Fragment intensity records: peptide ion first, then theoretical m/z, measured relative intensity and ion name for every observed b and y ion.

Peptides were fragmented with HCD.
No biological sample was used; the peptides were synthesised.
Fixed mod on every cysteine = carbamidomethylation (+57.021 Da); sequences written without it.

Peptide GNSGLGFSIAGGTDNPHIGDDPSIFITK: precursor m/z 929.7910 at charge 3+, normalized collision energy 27
147.113   30 <y1+>; 172.072   80 <b2+>; 248.160   170 <y2+>; 259.104   70 <b3+>; 316.125   80 <b4+>; 361.245   80 <y3+>
429.209   170 <b5+>; 486.231   70 <b6+>; 508.313   180 <y4+>; 621.397   30 <y5+>; 633.299   100 <b7+>; 671.854   80 <y12++>
720.380   150 <y13++>; 777.402   70 <y14++>; 805.482   569 <y7+>; 833.415   40 <b9+>; 834.915   40 <y15++>; 885.439   50 <y16++>
904.452   50 <b10+>; 913.950   160 <y17++>; 920.509   100 <y8+>; 942.460   779 <y18++>; 977.979   999 <y19++>; 991.946   20 <b21++>
1034.521   390 <y20++>; 1035.536   230 <y9+>; 1078.037   879 <y21++>; 1092.557   300 <y10+>; 1151.571   320 <y22++>; 1180.082   849 <y23++>
1205.641   100 <y11+>; 1236.624   60 <y24++>; 1265.135   40 <y25++>; 1308.651   20 <y26++>; 1342.700   30 <y12+>; 1348.613   20 <b15+>
1439.753   110 <y13+>; 1553.796   20 <y14+>

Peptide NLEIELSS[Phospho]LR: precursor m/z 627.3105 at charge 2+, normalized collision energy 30
175.119   150 <y1+>; 228.134   999 <b2+>; 288.203   210 <y2+>; 357.177   709 <b3+>; 449.226   50 <y7++>; 470.261   90 <b4+>
542.233   90 <y4+>; 655.317   300 <y5+>; 784.360   320 <y6+>; 897.444   609 <y7+>; 1026.487   430 <y8+>

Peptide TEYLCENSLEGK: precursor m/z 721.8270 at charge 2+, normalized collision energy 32
147.113   150 <y1+>; 204.134   240 <y2+>; 231.098   999 <b2+>; 333.177   140 <y3+>; 394.161   320 <b3+>; 446.261   100 <y4+>
468.708   40 <y8++>; 507.245   30 <b4+>; 533.293   120 <y5+>; 647.336   180 <y6+>; 776.378   220 <y7+>; 936.409   739 <y8+>
1049.493   340 <y9+>; 1212.557   300 <y10+>

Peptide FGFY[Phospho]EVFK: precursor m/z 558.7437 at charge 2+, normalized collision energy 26
147.113   160 <y1+>; 205.097   330 <b2+>; 294.181   170 <y2+>; 352.166   30 <b3+>; 393.250   70 <y3+>; 456.699   400 <y6++>
485.210   240 <y7++>; 522.292   60 <y4+>; 595.195   40 <b4+>; 724.238   70 <b5+>; 765.322   390 <y5+>; 823.306   100 <b6+>
912.390   539 <y6+>; 969.412   999 <y7+>

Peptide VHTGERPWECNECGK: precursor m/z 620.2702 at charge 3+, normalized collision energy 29
147.113   155 <y1+>; 204.134   127 <y2+>; 237.135   478 <b2+>; 338.182   28 <b3+>; 364.165   113 <y3+>; 607.250   14 <y5+>
668.282   28 <y10++>; 683.802   42 <b11++>; 761.314   211 <y12++>; 767.281   28 <y6+>; 811.838   999 <y13++>; 880.367   70 <y14++>
1179.456   42 <y9+>

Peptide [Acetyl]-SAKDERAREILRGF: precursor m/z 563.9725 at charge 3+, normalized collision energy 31
166.086   110 <y1+>; 223.108   90 <y2+>; 444.209   619 <b4+>; 445.764   70 <y7++>; 478.749   170 <b8++>; 481.283   140 <y8++>
543.270   190 <b9++>; 559.333   460 <y9++>; 573.251   110 <b5+>; 605.377   170 <y5+>; 623.854   999 <y10++>; 681.368   260 <y11++>
729.353   100 <b6+>; 734.420   180 <y6+>; 745.415   90 <y12++>

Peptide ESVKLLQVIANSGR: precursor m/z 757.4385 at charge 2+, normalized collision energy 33
175.119   40 <y1+>; 217.082   110 <b2+>; 232.140   20 <y2+>; 316.150   60 <b3+>; 319.172   50 <y3+>; 433.215   90 <y4+>
444.245   80 <b4+>; 504.252   250 <y5+>; 557.329   310 <b5+>; 599.867   300 <y11++>; 617.337   390 <y6+>; 649.401   70 <y12++>
670.413   120 <b6+>; 692.917   30 <y13++>; 716.405   420 <y7+>; 798.472   40 <b7+>; 844.464   749 <y8+>; 897.540   40 <b8+>
957.548   999 <y9+>; 1010.624   20 <b9+>; 1070.632   709 <y10+>; 1198.727   140 <y11+>; 1297.795   20 <y12+>

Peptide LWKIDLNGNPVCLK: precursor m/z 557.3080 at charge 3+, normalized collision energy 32
147.113   60 <y1+>; 260.197   50 <y2+>; 300.171   140 <b2+>; 308.678   390 <y5++>; 365.699   10 <y6++>; 420.228   280 <y3+>
428.266   50 <b3+>; 470.766   10 <b8++>; 519.296   140 <y4+>; 541.350   50 <b4+>; 616.349   999 <y5+>; 656.377   90 <b5+>
685.877   100 <y12++>; 730.392   70 <y6+>; 769.461   50 <b6+>; 778.916   40 <y13++>; 787.413   110 <y7+>; 883.504   10 <b7+>
901.456   40 <y8+>; 940.525   60 <b8+>; 1014.540   10 <y9+>; 1054.568   20 <b9+>; 1129.567   30 <y10+>; 1242.651   30 <y11+>

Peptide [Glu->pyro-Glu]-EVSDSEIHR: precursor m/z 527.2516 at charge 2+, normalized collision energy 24
175.119   430 <y1+>; 211.108   140 <b2+>; 298.140   80 <b3+>; 312.178   669 <y2+>; 321.172   470 <y5++>; 378.685   260 <y6++>
413.167   230 <b4+>; 422.201   999 <y7++>; 425.262   440 <y3+>; 500.199   200 <b5+>; 554.305   300 <y4+>; 629.241   180 <b6+>
641.337   490 <y5+>; 756.363   180 <y6+>; 843.396   190 <y7+>; 879.384   290 <b8+>

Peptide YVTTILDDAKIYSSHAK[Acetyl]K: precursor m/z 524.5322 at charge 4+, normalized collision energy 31
147.113   130 <y1+>; 263.139   260 <b2+>; 263.161   20 <y4++>; 317.218   110 <y2+>; 364.187   20 <b3+>; 368.545   10 <y9+++>
388.255   100 <y3+>; 392.224   100 <y10+++>; 430.566   20 <y11+++>; 431.725   50 <y7++>; 488.267   80 <y8++>; 506.603   100 <y13+++>
525.314   40 <y4+>; 544.298   190 <y14+++>; 552.314   80 <y9++>; 577.981   20 <y15+++>; 578.318   20 <b5+>; 587.833   190 <y10++>
611.663   60 <y16+++>; 612.346   90 <y5+>; 645.346   160 <y11++>; 699.378   230 <y6+>; 702.859   619 <y12++>; 759.402   999 <y13++>
815.944   659 <y14++>; 862.442   370 <y7+>; 866.467   170 <y15++>; 916.991   30 <y16++>; 975.526   210 <y8+>; 1103.621   50 <y9+>
1174.658   20 <y10+>

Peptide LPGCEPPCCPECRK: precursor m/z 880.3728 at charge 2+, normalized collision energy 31
211.144   70 <b2+>; 268.166   30 <b3+>; 303.214   20 <y2+>; 428.196   100 <b4+>; 463.245   90 <y3+>; 553.731   40 <y8++>
557.239   340 <b5+>; 592.287   10 <y4+>; 602.257   629 <y9++>; 654.292   30 <b6+>; 666.778   10 <y10++>; 689.340   150 <y5+>
746.794   30 <y11++>; 775.304   100 <y12++>; 807.320   30 <b13++>; 823.831   629 <y13++>; 849.371   110 <y6+>; 911.375   10 <b8+>
1009.401   20 <y7+>; 1071.406   40 <b9+>; 1106.454   210 <y8+>; 1203.507   999 <y9+>; 1297.501   30 <b11+>; 1332.549   90 <y10+>
1492.580   10 <y11+>; 1549.601   120 <y12+>

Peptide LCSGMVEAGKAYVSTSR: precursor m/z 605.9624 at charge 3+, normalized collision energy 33
175.119   140 <y1+>; 262.151   20 <y2+>; 274.122   360 <b2+>; 363.199   50 <y3+>; 450.231   280 <y4+>; 456.251   50 <y8++>
484.762   70 <y9++>; 520.280   210 <y10++>; 549.299   300 <y5+>; 584.801   250 <y11++>; 634.336   280 <y12++>; 699.856   100 <y13++>
712.362   480 <y6+>; 728.367   380 <y14++>; 771.883   999 <y15++>; 783.400   699 <y7+>; 851.898   400 <y16++>; 911.495   170 <y8+>
968.516   589 <y9+>; 1039.553   480 <y10+>; 1168.596   450 <y11+>; 1267.664   150 <y12+>

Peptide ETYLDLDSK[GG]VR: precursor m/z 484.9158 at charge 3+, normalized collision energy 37
175.119   440 <y1+>; 231.098   80 <b2+>; 258.666   10 <y3++>; 274.187   559 <y2+>; 302.182   50 <y4++>; 359.696   20 <y5++>
394.161   50 <b3+>; 416.238   30 <y6++>; 516.325   260 <y3+>; 603.357   999 <y4+>; 622.272   20 <b5+>; 718.384   999 <y5+>
831.468   260 <y6+>; 946.495   410 <y7+>; 1059.579   70 <y8+>